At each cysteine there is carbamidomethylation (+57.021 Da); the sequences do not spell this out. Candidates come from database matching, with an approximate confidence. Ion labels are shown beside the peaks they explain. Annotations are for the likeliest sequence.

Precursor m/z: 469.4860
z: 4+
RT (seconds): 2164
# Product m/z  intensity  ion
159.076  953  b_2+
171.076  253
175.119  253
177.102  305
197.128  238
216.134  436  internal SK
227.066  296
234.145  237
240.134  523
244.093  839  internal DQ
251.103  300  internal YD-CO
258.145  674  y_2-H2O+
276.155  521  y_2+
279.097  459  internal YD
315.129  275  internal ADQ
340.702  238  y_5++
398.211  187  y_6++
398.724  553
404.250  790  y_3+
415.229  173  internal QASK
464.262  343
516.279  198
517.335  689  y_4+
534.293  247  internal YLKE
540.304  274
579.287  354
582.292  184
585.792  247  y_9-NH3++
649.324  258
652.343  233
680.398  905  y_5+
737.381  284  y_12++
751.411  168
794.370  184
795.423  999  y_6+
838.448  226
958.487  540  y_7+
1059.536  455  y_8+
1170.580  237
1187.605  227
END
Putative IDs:
- SADQASKQTYDYLKEK | 0.99
Theoretical neutral mass: 1873.9058 Da
Bonds covered: 9 of 15
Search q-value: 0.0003
Measured neutral mass: 1873.915 Da
Stretches of unproven order: S1-A2, D3-Q4, A5-Q8, E15-K16

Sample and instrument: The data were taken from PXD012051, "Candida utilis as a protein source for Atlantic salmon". The sample under study is from Salmo salar. Sample conditions: material: blood plasma. Protease: trypsin. Instrument: Q Exactive.